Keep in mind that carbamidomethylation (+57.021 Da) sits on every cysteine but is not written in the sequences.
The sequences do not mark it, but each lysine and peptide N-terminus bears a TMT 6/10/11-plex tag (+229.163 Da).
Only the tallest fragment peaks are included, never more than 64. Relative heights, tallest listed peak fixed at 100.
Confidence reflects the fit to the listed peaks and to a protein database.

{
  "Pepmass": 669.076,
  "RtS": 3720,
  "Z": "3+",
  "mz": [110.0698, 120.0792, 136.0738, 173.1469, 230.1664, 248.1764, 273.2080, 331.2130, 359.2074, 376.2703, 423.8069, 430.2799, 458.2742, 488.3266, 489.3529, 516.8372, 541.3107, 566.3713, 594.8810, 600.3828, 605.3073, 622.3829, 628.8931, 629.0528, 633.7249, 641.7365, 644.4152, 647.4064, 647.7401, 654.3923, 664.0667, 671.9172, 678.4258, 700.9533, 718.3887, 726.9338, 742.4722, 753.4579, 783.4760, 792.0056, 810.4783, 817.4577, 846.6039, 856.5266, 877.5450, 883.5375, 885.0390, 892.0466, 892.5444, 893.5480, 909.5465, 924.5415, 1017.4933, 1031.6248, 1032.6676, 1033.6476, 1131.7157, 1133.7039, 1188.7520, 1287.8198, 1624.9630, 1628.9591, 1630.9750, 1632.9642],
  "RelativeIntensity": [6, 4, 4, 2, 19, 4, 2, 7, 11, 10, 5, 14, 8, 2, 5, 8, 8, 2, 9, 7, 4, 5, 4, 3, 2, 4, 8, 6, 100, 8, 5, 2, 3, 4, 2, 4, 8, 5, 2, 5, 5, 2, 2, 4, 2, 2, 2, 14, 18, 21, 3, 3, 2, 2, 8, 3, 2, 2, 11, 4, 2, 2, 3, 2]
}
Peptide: EVM[Oxidation]IVGVGEKIK
Conf.: 99%
PTMs: oxidation on M3
Chemical formula: C82[13C]12H164N17[15N]3O24S
Cleavages seen: 11 of 11
Protein match: ATP synthase F(1) complex subunit gamma, mitochondrial (Atp5f1c, Q91VR2)
Position in protein: 127-138
Observed mass: 2004.206 Da
Labelled peaks: cleaved tag 230.1664, a1 331.2130, b1 359.2074, y1 376.2703, y3++ 423.8069, a2 430.2799, b2 458.2742, y4++ 488.3266, y2 489.3529, y5++ 516.8372, b3-CH4SO 541.3107, y6++ 566.3713, y7++ 594.8810, internal EKI 600.3828, b3 605.3073, y8++ 644.4152, p-CH4SO+++ 647.7401, b4-CH4SO 654.3923, y9++ 700.9533, b4 718.3887, b5-CH4SO 753.4579, b6-CH4SO 810.4783, b5 817.4577, y3 846.6039, b7-CH4SO 909.5465, y5 1032.6676, y7 1188.7520, y8 1287.8198

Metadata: Sample species: Mus musculus. The sample: run type: fraction series; material: striatum; mixed conditions: vehicle + L-dopa and sitagliptin + L-dopa; fraction: fraction 09. The digesting enzyme was trypsin. Data were collected with HCD fragmentation on Orbitrap Exploris 240.